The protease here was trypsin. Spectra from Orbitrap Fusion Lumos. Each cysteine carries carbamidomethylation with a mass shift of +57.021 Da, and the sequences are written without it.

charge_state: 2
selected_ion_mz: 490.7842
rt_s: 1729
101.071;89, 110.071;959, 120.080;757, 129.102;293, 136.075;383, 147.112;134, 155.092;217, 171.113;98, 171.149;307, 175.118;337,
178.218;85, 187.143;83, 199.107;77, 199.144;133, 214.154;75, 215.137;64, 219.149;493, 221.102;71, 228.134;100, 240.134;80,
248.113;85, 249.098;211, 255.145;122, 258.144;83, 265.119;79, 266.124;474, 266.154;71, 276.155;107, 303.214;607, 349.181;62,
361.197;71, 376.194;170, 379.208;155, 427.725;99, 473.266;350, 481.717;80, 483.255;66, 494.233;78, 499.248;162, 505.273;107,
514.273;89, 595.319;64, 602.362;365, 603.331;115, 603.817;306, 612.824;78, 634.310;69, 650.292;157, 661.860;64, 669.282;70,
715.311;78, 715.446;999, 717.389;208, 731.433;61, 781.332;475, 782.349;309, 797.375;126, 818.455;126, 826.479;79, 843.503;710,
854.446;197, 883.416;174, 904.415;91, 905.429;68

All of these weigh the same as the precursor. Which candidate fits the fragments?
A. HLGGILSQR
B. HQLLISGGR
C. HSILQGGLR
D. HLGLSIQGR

B fits best. b and y ion matches: 2 for A, 7 for B, 2 for C and 2 for D.

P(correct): 99%
Assignments: 175.118 y1 +R, 376.194 y4 +SGG, 602.362 y6 +LI, 715.446 y7 +L, 843.503 y8 +Q, 266.124 b2 +HQ, 379.208 b3 +L, 826.479 y8-NH3, 248.113 b2-H2O, 249.098 b2-NH3, 361.197 b3-H2O, 240.134 int(ISG-H2O), 258.144 int(ISG), 101.071 imm Q, 110.071 imm H